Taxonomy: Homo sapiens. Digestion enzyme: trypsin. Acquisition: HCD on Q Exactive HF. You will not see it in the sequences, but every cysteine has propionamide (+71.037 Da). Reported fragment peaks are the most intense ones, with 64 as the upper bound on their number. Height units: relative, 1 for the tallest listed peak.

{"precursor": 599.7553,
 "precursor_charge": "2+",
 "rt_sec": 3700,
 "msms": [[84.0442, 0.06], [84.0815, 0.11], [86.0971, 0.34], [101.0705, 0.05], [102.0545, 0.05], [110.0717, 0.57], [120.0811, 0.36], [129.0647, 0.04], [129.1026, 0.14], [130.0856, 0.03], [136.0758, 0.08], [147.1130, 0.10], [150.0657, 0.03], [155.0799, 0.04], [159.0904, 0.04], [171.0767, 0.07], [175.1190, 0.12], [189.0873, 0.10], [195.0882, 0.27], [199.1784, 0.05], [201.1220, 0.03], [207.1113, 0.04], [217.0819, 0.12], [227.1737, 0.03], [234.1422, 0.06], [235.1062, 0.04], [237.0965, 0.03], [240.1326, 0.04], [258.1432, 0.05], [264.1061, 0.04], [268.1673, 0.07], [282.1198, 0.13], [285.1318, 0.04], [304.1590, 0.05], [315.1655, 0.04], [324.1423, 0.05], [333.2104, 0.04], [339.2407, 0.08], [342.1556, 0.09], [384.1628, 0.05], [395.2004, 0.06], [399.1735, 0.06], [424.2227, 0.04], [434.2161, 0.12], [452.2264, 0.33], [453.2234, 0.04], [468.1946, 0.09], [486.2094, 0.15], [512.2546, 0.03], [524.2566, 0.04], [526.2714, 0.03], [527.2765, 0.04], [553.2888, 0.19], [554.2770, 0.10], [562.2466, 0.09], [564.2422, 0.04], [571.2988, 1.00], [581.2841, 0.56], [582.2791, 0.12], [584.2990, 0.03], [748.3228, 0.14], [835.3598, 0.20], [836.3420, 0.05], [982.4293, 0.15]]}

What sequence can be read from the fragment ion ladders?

The precursor, m/z 599.7553 with charge state 2+, has neutral mass 1197.496 Da.

For the y series, read from the C-terminus and start from water plus a proton (19.018):
y1 175.1190: +156.1012 = R
y2 304.1590: +129.0400 = E
y4 562.2466: +258.0876 = a gap consistent with E + E
y5 748.3228: +186.0762 = W
y6 835.3598: +87.0370 = S
y7 982.4293: +147.0695 = F
The last y ion falls 216.07 short of MH+, which corresponds to possibly D + T, or E + S

So far the sequence reads {216.07}FSW{258.0876}ER, with masses in place of the unread parts.

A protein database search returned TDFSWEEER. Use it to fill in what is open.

216.07 = TD (calculated 216.075)
258.0876 = EE (calculated 258.085)
Whole peptide: calculated 1197.494 Da, measured 1197.496.

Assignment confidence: 0.99
Fragment annotation: immonium E-H2O = 84.0442; immonium E = 102.0545; immonium F = 120.0811; immonium W = 159.0904; y1 = 175.1190; a2 = 189.0873; b2 = 217.0819; y2 = 304.1590; y4 = 562.2466; y5 = 748.3228; y6 = 835.3598; y7 = 982.4293